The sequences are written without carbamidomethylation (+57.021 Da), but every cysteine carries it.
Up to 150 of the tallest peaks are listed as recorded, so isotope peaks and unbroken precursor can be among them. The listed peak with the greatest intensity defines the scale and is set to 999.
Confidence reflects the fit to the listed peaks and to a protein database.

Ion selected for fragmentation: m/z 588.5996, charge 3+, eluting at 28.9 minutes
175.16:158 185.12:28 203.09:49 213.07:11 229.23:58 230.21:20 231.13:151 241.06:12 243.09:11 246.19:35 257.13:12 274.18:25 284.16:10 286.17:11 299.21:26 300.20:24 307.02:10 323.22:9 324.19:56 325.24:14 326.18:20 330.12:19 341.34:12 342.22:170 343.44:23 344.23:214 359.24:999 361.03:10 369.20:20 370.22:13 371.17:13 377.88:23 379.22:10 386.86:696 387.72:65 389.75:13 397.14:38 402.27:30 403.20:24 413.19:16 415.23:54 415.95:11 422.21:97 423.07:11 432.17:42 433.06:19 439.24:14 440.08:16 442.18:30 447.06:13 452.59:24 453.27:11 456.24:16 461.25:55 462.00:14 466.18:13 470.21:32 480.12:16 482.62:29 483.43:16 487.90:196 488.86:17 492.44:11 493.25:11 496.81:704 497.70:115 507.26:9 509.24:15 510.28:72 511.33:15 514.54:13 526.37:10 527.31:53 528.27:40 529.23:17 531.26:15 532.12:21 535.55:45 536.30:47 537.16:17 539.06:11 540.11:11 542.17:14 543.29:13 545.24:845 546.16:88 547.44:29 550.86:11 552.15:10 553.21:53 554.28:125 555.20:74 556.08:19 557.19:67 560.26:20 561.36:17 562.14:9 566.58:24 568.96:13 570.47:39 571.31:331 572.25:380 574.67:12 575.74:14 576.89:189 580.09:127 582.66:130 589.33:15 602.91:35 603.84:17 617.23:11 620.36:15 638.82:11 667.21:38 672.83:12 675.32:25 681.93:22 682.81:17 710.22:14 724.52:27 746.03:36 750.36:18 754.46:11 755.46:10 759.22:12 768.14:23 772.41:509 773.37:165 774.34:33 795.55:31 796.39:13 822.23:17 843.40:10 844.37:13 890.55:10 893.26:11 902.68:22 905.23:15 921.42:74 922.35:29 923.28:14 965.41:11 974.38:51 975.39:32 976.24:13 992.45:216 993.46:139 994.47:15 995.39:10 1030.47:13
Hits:
- GATSDGADM[Oxidation]VAPSGEGAVR, probability 99%
Mods: oxidation on M9; Elemental formula: C69H114N22O30S; Theoretical neutral mass: 1762.7792 Da; Precursor mass error: -1.3 ppm; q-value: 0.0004; Protein: 3-oxoacyl-[acyl-carrier-protein] synthase 1 (fabB, P0A953); Taxon: Escherichia coli; Residues whose order the peaks leave open: G1-S4, G6-A7, D8-V10, P12-E15, G16-A17
Annotation:
* 175.16 = y1+
* 274.18 = y2+
* 402.27 = y4+
* 772.41 = y8+
* 386.86 = y8++
* 422.21 = y9++
* 602.91 = y12++
* 724.52 = y15++
* 432.17 = b5+
* 560.26 = b7+
* 921.42 = b10+
* 992.45 = b11+
* 496.81 = b11++
* 571.31 = y6-NH3+
* 299.21 = b4-H2O+
* 487.90 = b11-H2O++
* 580.09 = b13-H2O++
* 545.24 = b12++ or y11++
* 582.66 = parent-H2O+++
* 773.37 = y8+ isotope
* 922.35 = b10+ isotope
* 993.46 = b11+ isotope

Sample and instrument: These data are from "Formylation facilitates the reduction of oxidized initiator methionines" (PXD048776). This one is from Escherichia coli. Sample conditions: method: C18 nanoLC, Orbitrap Fusion Lumos, positive mode, DDA CID. Peptides were generated by digestion with trypsin. Fragmentation method: CID. Fragments were measured at unit resolution, so match them within 0.5 m/z.